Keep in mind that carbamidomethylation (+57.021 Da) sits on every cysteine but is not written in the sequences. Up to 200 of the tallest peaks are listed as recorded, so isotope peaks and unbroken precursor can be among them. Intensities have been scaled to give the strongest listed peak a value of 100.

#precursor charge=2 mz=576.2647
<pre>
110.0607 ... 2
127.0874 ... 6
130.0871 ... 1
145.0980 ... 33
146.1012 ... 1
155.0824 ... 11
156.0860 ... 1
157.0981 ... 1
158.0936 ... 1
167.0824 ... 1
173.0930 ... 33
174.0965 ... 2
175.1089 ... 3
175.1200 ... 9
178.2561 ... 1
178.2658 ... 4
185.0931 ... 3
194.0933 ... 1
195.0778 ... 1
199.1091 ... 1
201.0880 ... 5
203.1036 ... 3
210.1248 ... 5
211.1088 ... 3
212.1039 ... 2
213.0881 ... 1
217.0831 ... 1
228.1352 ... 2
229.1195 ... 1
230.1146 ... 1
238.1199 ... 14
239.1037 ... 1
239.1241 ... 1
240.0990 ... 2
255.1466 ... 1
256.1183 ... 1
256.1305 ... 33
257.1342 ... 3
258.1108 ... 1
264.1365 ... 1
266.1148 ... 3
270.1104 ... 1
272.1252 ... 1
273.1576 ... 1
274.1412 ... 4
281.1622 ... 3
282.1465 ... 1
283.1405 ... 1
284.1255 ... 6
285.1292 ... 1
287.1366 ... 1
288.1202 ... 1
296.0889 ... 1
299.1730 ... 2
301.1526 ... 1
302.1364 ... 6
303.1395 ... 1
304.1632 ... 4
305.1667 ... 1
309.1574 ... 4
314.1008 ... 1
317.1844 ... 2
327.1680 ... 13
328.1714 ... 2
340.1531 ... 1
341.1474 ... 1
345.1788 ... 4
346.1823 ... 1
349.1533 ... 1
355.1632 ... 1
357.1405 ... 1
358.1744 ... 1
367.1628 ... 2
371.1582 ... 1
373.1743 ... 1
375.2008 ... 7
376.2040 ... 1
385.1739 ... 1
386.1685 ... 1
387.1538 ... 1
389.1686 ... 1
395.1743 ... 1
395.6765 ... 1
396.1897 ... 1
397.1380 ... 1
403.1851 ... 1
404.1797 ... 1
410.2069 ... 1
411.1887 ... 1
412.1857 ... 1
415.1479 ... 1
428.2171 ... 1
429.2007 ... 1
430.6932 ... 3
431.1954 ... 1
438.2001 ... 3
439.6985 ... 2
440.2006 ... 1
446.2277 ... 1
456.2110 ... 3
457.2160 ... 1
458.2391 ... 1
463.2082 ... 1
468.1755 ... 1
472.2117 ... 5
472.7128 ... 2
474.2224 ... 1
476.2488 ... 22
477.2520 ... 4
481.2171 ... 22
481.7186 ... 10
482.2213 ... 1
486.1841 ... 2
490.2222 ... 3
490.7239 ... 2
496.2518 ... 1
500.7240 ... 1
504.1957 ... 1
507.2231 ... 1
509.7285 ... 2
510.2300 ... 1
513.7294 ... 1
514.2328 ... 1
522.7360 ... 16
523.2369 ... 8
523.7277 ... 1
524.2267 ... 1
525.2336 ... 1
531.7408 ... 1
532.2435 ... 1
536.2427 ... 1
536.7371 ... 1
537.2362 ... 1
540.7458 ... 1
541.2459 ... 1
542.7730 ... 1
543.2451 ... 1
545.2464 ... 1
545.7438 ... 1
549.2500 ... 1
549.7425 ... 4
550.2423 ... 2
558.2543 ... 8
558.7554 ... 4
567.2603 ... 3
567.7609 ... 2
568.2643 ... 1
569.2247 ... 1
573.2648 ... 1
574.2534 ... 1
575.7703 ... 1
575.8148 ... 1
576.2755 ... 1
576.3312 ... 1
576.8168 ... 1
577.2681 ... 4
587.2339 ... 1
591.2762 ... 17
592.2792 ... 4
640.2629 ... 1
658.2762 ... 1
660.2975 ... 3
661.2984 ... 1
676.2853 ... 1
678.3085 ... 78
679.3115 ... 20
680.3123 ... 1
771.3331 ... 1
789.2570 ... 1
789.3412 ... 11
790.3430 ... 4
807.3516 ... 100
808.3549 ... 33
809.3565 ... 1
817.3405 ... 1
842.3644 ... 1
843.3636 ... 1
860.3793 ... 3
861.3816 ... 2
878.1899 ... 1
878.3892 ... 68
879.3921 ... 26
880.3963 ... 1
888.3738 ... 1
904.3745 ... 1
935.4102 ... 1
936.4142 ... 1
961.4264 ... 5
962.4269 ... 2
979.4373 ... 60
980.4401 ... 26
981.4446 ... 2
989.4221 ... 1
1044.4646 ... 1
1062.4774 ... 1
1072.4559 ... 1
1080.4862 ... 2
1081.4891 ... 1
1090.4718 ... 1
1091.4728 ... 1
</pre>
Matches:
  ATTAESDTAER	secure, 99%
Mods: none
Elemental formula: C44H74N14O22
Calculated mass: 1150.5102 Da
Error: +4.0 ppm
Intensity explained: 82%
Taxon: Rhizobium etli
Measured neutral mass: 1150.515 Da
Labelled peaks: 175.1200 [y1], 304.1632 [y2], 375.2008 [y3], 476.2488 [y4], 591.2762 [y5], 678.3085 [y6], 807.3516 [y7], 404.1797 [y7²⁺], 878.3892 [y8], 439.6985 [y8²⁺], 979.4373 [y9], 490.2222 [y9²⁺], 1080.4862 [y10], 540.7458 [y10²⁺], 173.0930 [b2], 274.1412 [b3], 345.1788 [b4], 474.2224 [b5], 676.2853 [b7], 158.0936 [y1-NH3], 287.1366 [y2-NH3], 358.1744 [y3-NH3], 458.2391 [y4-H2O], 573.2648 [y5-H2O], 574.2534 [y5-NH3], 660.2975 [y6-H2O], 789.3412 [y7-H2O], 395.1743 [y7-H2O²⁺], 860.3793 [y8-H2O], 430.6932 [y8-H2O²⁺], 961.4264 [y9-H2O], 481.2171 [y9-H2O²⁺], 1062.4774 [y10-H2O], 531.7408 [y10-H2O²⁺], 155.0824 [b2-H2O], 256.1305 [b3-H2O], 327.1680 [b4-H2O], 456.2110 [b5-H2O], 543.2451 [b6-H2O], 658.2762 [b7-H2O], 145.0980 [a2], 317.1844 [a4], 446.2277 [a5], 567.2603 [precursor-H2O²⁺], 175.1089 [internal TT-CO], 185.0931 [internal TT-H2O], 201.0880 [internal AE], 203.1036 [internal TT], 217.0831 [internal ES], 270.1104 [internal AES-H2O], 284.1255 [internal TAE-H2O], 288.1202 [internal AES], 302.1364 [internal TAE], 389.1686 [internal TAES], 403.1851 [internal TTAE], 146.1012 [a2 13C], 156.0860 [b2-H2O 13C], 174.0965 [b2 13C], 257.1342 [b3-H2O 13C], 285.1292 [internal TAE-H2O 13C], 303.1395 [internal TAE 13C], 305.1667 [y2 13C], 328.1714 [b4-H2O 13C], 346.1823 [b4 13C], 376.2040 [y3 13C], 395.6765 [y7-H2O²⁺ 13C], 431.1954 [y8-H2O²⁺ 13C], 440.2006 [y8²⁺ 13C], 457.2160 [b5-H2O 13C], 477.2520 [y4 13C], 481.7186 [y9-H2O²⁺ 13C], 482.2213 [y9-H2O²⁺ 13C2], 490.7239 [y9²⁺ 13C], 532.2435 [y10-H2O²⁺ 13C], 541.2459 [y10²⁺ 13C], 567.7609 [precursor-H2O²⁺ 13C], 568.2643 [precursor-H2O²⁺ 13C2], 592.2792 [y5 13C], 661.2984 [y6-H2O 13C], 679.3115 [y6 13C], 680.3123 [y6 13C2], 790.3430 [y7-H2O 13C], 808.3549 [y7 13C], 809.3565 [y7 13C2], 861.3816 [y8-H2O 13C], 879.3921 [y8 13C], 880.3963 [y8 13C2], 962.4269 [y9-H2O 13C], 980.4401 [y9 13C], 981.4446 [y9 13C2], 1081.4891 [y10 13C]

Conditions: Sample species: Rhizobium etli CFN 42. Experimental condition: strain: CFN42; material: bacteroids from root nodules; setting: symbiosis with Phaseolus vulgaris; time: 18 days post-inoculation. Digestion enzyme: trypsin. Acquisition: HCD on LTQ.